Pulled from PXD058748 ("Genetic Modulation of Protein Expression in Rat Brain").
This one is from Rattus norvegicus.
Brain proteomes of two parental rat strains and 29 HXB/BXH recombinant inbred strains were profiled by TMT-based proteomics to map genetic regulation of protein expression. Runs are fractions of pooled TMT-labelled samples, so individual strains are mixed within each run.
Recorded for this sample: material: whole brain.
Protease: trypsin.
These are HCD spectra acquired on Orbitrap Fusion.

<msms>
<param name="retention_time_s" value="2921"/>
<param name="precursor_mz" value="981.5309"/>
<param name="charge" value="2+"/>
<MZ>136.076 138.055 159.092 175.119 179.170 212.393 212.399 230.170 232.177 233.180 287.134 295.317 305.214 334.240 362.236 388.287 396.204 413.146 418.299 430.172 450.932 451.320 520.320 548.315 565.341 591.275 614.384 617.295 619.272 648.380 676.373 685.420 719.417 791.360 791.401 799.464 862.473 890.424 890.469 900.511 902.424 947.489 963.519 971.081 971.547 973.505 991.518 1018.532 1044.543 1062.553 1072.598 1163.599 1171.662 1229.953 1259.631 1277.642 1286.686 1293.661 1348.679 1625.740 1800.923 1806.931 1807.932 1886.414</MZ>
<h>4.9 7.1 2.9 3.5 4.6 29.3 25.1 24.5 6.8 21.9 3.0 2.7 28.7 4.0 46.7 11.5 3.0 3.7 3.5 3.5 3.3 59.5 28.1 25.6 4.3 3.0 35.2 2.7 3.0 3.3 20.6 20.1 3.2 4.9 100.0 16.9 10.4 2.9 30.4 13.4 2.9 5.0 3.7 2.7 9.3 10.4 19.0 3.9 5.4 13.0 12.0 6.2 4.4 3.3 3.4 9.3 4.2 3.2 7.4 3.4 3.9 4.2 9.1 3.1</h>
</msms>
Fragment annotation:
y1 +K[TMTpro]	451.320
y2 +Y	614.384
y3 +A	685.420
y4 +N	799.464
y5 +T	900.511
y6 +A	971.547
y7 +T	1072.598
y8 +V	1171.662
y9 +D	1286.686
b1 +[TMTpro]-G	362.236
b2 +W	548.315
b3 +Q	676.373
b4 +D	791.401
b5 +V	890.469
b6 +T	991.518
b7 +A	1062.553
b8 +T	1163.599
b9 +N	1277.642
b10 +A	1348.679
b6-H2O	973.505
b7-H2O	1044.543
b9-H2O	1259.631
a1	334.240
a2	520.320
a3	648.380
a5	862.473
a6	963.519
ATN internal	287.134
WQD internal	430.172
immonium Y	136.076
immonium W	159.092
intact tag	305.214
Candidate: [TMTpro]-GWQDVTATNAYK[TMTpro]
Reliability: very high, 99%
PTMs: a TMTpro tag on the N-terminus and a TMTpro tag on K12 | Precursor mass error: -1.6 ppm | Explained intensity: 72% | Protein: Tumor protein D52 (Tpd52, A0ABK0LBP7) | Location: 224-235 | Taxon: Rattus norvegicus | Neutral mass: 1961.047 Da